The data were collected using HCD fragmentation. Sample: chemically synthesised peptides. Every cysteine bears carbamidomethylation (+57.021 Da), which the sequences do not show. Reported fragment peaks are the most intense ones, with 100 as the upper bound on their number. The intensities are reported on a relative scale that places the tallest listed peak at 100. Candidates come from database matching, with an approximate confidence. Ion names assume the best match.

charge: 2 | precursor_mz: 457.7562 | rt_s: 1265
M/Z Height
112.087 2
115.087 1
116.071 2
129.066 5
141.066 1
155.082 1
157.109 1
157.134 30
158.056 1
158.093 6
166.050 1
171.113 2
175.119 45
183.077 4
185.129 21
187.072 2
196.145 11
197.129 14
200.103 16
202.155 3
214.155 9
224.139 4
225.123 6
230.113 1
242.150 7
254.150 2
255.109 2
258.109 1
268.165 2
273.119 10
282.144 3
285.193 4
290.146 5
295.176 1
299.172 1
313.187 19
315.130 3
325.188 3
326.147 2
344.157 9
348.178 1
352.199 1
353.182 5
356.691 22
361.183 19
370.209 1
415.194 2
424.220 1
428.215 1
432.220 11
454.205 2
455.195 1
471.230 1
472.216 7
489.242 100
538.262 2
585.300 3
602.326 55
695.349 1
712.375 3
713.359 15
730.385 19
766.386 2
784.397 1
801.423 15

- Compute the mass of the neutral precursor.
  913.498 Da. Working: subtract the proton mass 1.00728 from the m/z, then multiply by 2.

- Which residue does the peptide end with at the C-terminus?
  R, that is, arginine.

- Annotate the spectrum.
  175.119 [y1 +R]; 290.146 [y2 +D]; 361.183 [y3 +A]; 432.220 [y4 +A]; 489.242 [y5 +G]; 602.326 [y6 +L]; 730.385 [y7 +Q]; 801.423 [y8 +A]; 185.129 [b2 +LA]; 313.187 [b3 +Q]; 157.109 [y1-H2O]; 158.093 [y1-NH3]; 273.119 [y2-NH3]; 344.157 [y3-NH3]; 415.194 [y4-NH3]; 471.230 [y5-H2O]; 472.216 [y5-NH3]; 585.300 [y6-NH3]; 712.375 [y7-H2O]; 713.359 [y7-NH3]; 356.691 [y7-H2O++]; 784.397 [y8-NH3]; 295.176 [b3-H2O]; 157.134 [a2]; 285.193 [a3]; 129.066 [int. GA]; 171.113 [int. LG]; 187.072 [int. AD]; 200.103 [int. AQ]; 214.155 [int. QL-CO]; 242.150 [int. QL]; 258.109 [int. AAD]; 299.172 [int. QLG]; 315.130 [int. GAAD]; 370.209 [int. AQLG]; 112.087 [immonium R-NH3]

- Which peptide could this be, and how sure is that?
  LAQLGAADR - very strong